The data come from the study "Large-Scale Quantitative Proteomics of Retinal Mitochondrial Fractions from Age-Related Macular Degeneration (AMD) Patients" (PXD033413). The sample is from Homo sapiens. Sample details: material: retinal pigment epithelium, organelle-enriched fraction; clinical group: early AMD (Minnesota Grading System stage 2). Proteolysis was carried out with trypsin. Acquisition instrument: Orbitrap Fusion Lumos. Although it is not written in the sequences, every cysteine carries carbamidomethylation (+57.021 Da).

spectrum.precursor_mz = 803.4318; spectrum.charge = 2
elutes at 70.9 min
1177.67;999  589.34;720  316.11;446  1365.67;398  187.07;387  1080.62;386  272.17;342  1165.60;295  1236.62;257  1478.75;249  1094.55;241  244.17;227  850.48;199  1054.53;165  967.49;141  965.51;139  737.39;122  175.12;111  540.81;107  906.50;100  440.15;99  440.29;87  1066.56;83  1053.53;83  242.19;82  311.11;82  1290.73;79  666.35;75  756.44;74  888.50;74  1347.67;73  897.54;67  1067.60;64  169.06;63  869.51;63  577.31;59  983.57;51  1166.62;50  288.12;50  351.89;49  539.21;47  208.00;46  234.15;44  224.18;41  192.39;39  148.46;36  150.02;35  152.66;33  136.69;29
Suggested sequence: [Acetyl]-SGELPPNINIKEPR - 99%
Mods: acetylation on the N-terminus
Monoisotopic mass: 1604.8522 Da
Bond coverage: 9 of 13
Observed mass: 1604.849 Da
Peak annotations:
175.12  y1+
272.17  y2+
756.44  y6+
869.51  y7+
983.57  y8+
1080.62  y9+
540.81  y9++
1177.67  y10+
589.34  y10++
187.07  b2+
316.11  b3+
169.06  b2-H2O+
288.12  a3+
Further peaks fit a co-eluting peptide: KLEAAEDIAYQLSR (2+, m/z 803.92): b2+ 242.19, y6+ 737.39, y7+ 850.48, y8+ 965.51, y9+ 1094.55, y11+ 1236.62, y12+ 1365.67, y13+ 1478.75